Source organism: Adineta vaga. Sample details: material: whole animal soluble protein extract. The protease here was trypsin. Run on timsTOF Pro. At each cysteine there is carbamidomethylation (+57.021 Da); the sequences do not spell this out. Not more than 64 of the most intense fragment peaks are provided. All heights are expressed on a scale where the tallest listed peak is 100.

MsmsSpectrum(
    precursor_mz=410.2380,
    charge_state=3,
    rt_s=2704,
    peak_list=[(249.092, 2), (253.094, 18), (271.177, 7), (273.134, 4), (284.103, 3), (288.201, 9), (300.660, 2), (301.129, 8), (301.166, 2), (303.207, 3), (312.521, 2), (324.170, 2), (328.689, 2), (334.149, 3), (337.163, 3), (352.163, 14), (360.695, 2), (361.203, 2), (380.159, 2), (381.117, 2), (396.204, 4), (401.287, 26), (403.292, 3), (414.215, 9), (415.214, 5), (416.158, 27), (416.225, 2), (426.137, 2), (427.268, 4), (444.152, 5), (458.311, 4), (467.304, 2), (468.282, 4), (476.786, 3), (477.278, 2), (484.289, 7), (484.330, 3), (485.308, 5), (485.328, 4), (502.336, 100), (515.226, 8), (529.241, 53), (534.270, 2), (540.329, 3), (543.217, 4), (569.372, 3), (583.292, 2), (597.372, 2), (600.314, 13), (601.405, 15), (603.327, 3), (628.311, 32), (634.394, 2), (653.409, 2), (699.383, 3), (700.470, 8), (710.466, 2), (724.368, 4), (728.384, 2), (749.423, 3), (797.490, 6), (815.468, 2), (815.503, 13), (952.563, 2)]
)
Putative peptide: LYHDVVTILR
Reliability: moderate
Other contenders: LYHDVVTIIR, very low
Neutral mass: 1227.692 Da
What each peak is, taking the likeliest candidate: 288.201 -> y2 +LR, 401.287 -> y3 +I, 502.336 -> y4 +T, 601.405 -> y5 +V, 700.470 -> y6 +V, 815.503 -> y7 +D, 952.563 -> y8 +H, 476.786 -> y8++, 414.215 -> b3 +LYH, 529.241 -> b4 +D, 628.311 -> b5 +V, 271.177 -> y2-NH3, 484.330 -> y4-H2O, 485.308 -> y4-NH3, 797.490 -> y7-H2O, 396.204 -> b3-H2O, 600.314 -> a5, 253.094 -> int(HD), 273.134 -> int(YH-CO), 301.129 -> int(YH), 352.163 -> int(HDV), 416.158 -> int(YHD), 515.226 -> int(YHDV)